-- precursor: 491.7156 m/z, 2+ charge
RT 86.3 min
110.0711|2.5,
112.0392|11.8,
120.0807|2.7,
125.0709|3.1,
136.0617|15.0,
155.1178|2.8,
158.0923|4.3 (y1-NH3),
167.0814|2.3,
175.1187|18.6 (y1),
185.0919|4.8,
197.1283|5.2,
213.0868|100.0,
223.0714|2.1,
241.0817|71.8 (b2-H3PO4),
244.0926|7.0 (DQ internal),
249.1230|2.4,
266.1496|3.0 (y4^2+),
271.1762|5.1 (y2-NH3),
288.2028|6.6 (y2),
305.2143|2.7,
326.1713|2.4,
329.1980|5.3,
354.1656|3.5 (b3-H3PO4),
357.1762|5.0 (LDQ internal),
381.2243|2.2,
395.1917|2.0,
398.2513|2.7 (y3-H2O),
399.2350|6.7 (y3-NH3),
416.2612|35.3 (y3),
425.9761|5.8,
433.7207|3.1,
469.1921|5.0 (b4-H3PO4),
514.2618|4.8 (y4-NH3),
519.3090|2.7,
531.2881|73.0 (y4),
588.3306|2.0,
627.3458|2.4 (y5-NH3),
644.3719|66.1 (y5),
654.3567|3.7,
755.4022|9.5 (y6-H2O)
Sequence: [Acetyl]-S[Phospho]ELDQLR, probability 99%
Mods: acetylation on the N-terminus and phosphorylation on S1; Formula: C37H64N11O18P; Precursor error: -0.2 ppm; Intensity explained: 64%; Taxon: Rattus norvegicus; Observed mass: 981.417 Da; Order taken from the database: S1-E2

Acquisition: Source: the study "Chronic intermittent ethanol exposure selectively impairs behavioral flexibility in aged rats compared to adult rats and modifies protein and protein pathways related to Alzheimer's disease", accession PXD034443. The sample originates from Rattus norvegicus. The sample: material: hippocampus; time: young adult (8 weeks old at start); extract: phosphopeptide enrichment; tmt mix: ethanol gavage and water gavage rats; fraction: 3. Proteolytic enzyme: trypsin. The instrument was Q Exactive HF.